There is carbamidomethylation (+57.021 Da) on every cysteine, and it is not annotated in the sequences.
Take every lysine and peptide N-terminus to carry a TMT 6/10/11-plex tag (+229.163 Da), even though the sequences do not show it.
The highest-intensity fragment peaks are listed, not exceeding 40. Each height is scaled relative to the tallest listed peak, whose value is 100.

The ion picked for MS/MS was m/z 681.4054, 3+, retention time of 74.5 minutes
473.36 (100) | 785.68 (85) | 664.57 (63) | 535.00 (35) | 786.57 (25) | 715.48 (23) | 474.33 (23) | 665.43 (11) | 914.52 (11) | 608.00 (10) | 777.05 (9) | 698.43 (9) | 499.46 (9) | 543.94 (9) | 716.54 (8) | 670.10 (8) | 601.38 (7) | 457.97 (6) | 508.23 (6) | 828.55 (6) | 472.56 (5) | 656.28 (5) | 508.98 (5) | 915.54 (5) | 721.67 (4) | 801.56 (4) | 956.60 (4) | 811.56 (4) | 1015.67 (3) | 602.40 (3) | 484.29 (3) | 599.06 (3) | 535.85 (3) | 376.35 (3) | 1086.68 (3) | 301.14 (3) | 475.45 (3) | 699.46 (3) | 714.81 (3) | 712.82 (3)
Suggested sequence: SGAAATLLTAQLNQPK
Confidence: firm, 99%
Elemental formula: C84[13C]8H158N22[15N]2O27
Calculated monoisotopic mass: 2041.1937 Da
Precursor error: +0.3 ppm
Matched intensity: 84%
Bonds covered: 9 of 15
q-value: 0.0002
Source protein: Bifunctional protein GlmU (glmU, Q31RJ9)
Residues: 122-137
Precursor neutral mass: 2041.194 Da
Residues the ladder does not order: S1-L7
Identified fragments: 376.35 -> y1, 457.97 -> b8^2, 473.36 -> y2, 474.33 -> y2 isotope, 499.46 -> b9-H2O^2, 508.23 -> b9^2, 535.00 -> b10-H2O^2, 543.94 -> b10^2, 599.06 -> b11-H2O^2, 601.38 -> y3, 602.40 -> y3 isotope, 608.00 -> b11^2, 664.57 -> b12^2, 698.43 -> y4-NH3, 699.46 -> y4-NH3 isotope, 715.48 -> y4, 716.54 -> y4 isotope, 721.67 -> b13^2, 785.68 -> b14^2, 801.56 -> b7, 811.56 -> y5-NH3, 828.55 -> y5, 914.52 -> b8, 915.54 -> b8 isotope, 956.60 -> y6, 1015.67 -> b9, 1086.68 -> b10

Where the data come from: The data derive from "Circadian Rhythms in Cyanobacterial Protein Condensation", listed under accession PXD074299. The sample originates from Synechococcus elongatus PCC 7942 = FACHB-805. The sample: strain: PCC 7942; time: dusk; extract: insoluble pellet fraction. Peptides were generated by digestion with trypsin. Mass spectrometer Orbitrap Fusion Lumos, fragmentation CID. The fragment scans are low resolution (about ±0.5 m/z).